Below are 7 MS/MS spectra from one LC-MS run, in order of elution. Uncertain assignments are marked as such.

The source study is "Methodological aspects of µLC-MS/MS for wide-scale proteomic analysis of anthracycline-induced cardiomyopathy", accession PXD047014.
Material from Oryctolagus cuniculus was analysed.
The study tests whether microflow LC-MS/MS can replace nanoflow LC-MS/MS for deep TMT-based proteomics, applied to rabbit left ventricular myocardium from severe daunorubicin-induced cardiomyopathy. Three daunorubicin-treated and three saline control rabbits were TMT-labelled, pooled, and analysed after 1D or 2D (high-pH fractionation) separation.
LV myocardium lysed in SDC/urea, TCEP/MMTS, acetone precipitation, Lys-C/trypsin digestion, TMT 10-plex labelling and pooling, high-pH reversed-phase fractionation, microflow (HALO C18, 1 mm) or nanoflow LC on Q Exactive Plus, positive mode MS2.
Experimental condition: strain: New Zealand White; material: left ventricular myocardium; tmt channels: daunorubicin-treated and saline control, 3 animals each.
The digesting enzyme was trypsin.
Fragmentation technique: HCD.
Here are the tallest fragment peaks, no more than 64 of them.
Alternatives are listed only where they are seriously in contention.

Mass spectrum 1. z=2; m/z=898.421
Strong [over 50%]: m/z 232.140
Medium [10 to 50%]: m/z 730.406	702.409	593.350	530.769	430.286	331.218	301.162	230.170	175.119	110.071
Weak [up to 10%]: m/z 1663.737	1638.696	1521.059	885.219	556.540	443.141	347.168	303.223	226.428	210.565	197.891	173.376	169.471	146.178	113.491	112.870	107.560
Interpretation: [TMT6plex]-TVYHAEEIQC[Methylthio]N[Deamidated]GR, probable
Formula: C72[13C]4H119N20[15N]O25S2
Explained intensity: 65%
Protein's organism: Oryctolagus cuniculus
Marked peaks: 110.07 = imm. H | 175.12 = y1+ | 230.17 = intact tag | 232.14 = y2+ | 303.22 = a1+ | 331.22 = b1+ | 347.17 = y3+ | 430.29 = b2+ | 593.35 = b3+ | 702.41 = a4+ | 730.41 = b4+

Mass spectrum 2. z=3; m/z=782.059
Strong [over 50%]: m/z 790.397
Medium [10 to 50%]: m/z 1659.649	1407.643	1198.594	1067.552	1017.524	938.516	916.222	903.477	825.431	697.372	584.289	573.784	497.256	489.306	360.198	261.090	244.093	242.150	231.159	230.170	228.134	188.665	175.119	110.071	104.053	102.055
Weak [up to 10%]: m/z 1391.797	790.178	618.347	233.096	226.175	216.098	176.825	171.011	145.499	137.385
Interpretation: K[TMT6plex]MEGDLNEMEIQLSHANR, secure
Formula: C94[13C]4H163N28[15N]O33S2
Explained intensity: 85%
Protein's organism: Oryctolagus cuniculus
Marked peaks: 102.06 = imm. E | 104.05 = imm. M | 110.07 = imm. H | 175.12 = y1+ | 216.10 = internal-NE-CO | 228.13 = internal-LN | 230.17 = intact tag | 233.10 = internal-ME-CO | 242.15 = internal-IQ | 244.09 = internal-NE | 261.09 = internal-ME | 360.20 = y3+ | 489.31 = b2+ | 497.26 = y4+ | 573.78 = b8++ | 584.29 = y5+ | 618.35 = b3+ | 697.37 = y6+ | 790.40 = b5+ | 825.43 = y7+ | 903.48 = b6+ | 938.52 = y8+ | 1017.52 = b7+ | 1067.55 = y9+ | 1198.59 = y10+

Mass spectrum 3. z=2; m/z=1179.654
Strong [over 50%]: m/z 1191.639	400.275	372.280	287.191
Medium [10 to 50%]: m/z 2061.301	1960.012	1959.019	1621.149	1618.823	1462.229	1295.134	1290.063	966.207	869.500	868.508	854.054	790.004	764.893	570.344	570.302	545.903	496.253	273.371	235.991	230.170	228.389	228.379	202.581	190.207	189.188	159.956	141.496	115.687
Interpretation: [TMT6plex]-GLP[Oxidation]GVAGALGEP[Oxidation]GPLGIAGPP[Oxidation]GAR, outside chance
Marked peaks: 230.17 = intact tag | 287.19 = b1+ | 372.28 = a2+ | 400.28 = b2+ | 496.25 = y5-NH3+ | 570.30 = y6+ | 570.34 = b4+ | 868.51 = b8+ | 1191.64 = y13+ | 1959.02 = y22+ | 1960.01 = y22+ isotope

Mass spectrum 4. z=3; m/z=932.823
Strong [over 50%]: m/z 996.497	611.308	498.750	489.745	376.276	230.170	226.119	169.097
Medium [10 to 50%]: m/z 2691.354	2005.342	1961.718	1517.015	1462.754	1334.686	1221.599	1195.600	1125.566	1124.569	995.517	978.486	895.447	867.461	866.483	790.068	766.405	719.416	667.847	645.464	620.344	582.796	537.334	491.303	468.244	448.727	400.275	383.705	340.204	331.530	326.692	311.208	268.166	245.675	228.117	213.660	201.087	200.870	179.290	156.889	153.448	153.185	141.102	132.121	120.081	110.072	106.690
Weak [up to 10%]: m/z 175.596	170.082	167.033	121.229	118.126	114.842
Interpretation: [TMT6plex]-GLHNDETPAGLPAVAEEFVEDK[TMT6plex], secure
Formula: C118[13C]8H196N28[15N]2O41
Explained intensity: 79%
Protein's organism: Oryctolagus cuniculus
Marked peaks: 110.07 = imm. H | 120.08 = imm. F | 141.10 = internal-PA-CO | 169.10 = internal-PA | 201.09 = internal-AE | 226.12 = internal-PAG | 230.17 = intact tag | 268.17 = internal-GLP | 376.28 = y1+ | 383.71 = b5++ | 400.28 = b2+ | 468.24 = internal-PAVAE | 489.75 = b7-H2O++ | 491.30 = y2+ | 498.75 = b7++ | 537.33 = b3+ | 582.80 = b9++ | 611.31 = b10++ | 620.34 = y3+ | 667.85 = b11++ | 719.42 = y4+ | 766.41 = b5+ | 866.48 = y5+ | 895.45 = b6+ | 978.49 = b7-H2O+ | 995.52 = y6+ | 996.50 = b7+ | 1124.57 = y7+ | 1125.57 = y7+ isotope | 1195.60 = y8+ | 1221.60 = b10+ | 1334.69 = b11+ | 1462.75 = y11+

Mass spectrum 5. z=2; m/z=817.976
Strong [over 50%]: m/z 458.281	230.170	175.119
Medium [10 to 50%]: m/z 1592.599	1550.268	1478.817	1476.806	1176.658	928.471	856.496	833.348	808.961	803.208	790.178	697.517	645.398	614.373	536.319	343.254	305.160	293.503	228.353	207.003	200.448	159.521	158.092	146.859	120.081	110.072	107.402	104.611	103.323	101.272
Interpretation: [TMT6plex]-LDVGLELETLFR isolated at M+1, secure
Formula: C72[13C]4H125N16[15N]O22
Explained intensity: 54%
Protein's organism: Oryctolagus cuniculus
Marked peaks: 120.08 = imm. F | 158.09 = y1-NH3+ | 175.12 = y1+ | 230.17 = intact tag | 305.16 = y2-NH3+ | 343.25 = b1+ | 458.28 = b2+ | 536.32 = y4+ | 614.37 = b4+ | 808.96 = p-NH3++ | 856.50 = b6+ | 1176.66 = y10+

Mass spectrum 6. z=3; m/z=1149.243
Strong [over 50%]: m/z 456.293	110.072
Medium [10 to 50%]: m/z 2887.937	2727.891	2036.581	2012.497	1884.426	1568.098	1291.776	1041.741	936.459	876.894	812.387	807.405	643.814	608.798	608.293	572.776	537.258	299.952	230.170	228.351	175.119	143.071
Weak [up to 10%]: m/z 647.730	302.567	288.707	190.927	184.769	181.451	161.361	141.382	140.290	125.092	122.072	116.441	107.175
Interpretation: [TMT6plex]-GYLEDEHAAAHAEEAFFNTILPAFDPALR isolated at M+1, probable
Formula: C155[13C]4H231N38[15N]O47
Explained intensity: 58%
Protein's organism: Oryctolagus cuniculus
Marked peaks: 110.07 = imm. H | 175.12 = y1+ | 230.17 = intact tag | 456.29 = y4+ | 537.26 = b7++ | 572.78 = b8++ | 608.29 = b9++ | 608.80 = b9++ isotope | 643.81 = b10++ | 807.41 = b5+ | 812.39 = b13++ | 876.89 = b14++ | 936.46 = b6+

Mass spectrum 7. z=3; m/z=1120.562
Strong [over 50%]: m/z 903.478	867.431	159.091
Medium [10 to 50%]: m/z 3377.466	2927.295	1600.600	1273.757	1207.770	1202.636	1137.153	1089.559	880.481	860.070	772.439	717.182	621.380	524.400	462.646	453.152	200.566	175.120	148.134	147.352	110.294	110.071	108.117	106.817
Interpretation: [TMT6plex]-LQETAMWLLSQQQADGSFLDPC[Methylthio]PVIHR isolated at M+1, probable
Formula: C145[13C]4H233N38[15N]O43S3
Explained intensity: 55%
Protein's organism: Oryctolagus cuniculus
Marked peaks: 110.07 = imm. H | 159.09 = imm. W | 175.12 = y1+ | 621.38 = y5+ | 772.44 = b5+ | 867.43 = y7+ | 903.48 = b6+ | 1089.56 = b7+ | 1202.64 = b8+